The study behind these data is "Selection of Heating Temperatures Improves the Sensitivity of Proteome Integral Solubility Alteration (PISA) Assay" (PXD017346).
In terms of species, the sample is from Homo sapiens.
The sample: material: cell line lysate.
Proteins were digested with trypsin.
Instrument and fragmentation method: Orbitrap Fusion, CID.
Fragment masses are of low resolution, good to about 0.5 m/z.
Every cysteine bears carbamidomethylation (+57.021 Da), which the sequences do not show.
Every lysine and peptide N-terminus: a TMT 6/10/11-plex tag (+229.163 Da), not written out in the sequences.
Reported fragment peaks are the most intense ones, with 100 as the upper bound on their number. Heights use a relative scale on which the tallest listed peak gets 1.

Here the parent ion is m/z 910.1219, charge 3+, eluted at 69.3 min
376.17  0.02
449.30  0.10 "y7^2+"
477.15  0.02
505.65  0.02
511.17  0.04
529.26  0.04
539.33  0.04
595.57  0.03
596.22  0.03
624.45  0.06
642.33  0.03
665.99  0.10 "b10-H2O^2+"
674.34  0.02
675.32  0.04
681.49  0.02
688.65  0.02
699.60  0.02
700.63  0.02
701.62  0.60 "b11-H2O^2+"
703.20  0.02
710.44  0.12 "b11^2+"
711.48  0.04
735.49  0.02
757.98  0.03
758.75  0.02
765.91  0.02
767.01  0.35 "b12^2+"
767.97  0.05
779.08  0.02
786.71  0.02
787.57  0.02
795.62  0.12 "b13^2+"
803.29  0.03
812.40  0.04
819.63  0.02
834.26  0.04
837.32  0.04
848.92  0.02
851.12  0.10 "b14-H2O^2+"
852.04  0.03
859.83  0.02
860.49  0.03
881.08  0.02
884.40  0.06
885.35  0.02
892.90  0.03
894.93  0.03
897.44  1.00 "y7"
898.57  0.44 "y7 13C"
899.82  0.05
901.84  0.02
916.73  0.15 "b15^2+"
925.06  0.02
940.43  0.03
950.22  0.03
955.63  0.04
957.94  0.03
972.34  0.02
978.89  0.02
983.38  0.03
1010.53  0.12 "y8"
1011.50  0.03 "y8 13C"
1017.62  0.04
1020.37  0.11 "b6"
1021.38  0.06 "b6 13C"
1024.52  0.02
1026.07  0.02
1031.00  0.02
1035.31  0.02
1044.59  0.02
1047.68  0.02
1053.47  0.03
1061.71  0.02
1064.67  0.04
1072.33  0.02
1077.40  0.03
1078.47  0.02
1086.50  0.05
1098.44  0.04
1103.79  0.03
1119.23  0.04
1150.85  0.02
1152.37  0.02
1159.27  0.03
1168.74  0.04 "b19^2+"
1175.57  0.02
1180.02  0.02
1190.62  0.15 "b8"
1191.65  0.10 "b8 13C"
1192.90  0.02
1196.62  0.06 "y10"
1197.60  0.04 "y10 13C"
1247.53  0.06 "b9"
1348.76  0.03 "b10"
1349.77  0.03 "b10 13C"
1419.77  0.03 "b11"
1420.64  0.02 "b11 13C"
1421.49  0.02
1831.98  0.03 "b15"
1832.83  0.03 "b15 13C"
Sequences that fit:
1. IEACMWGIGTAIGELPPYFM[+15.9949]AR (99%)
Chemical formula: C121[13C]4H191N28[15N]O33S3 | Theoretical neutral mass: 2727.3426 Da | Error: +0.5 ppm | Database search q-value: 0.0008 | Taxon: Homo sapiens | Order taken from the database: I1-W6, G7-I8, P16-F19, M20-R22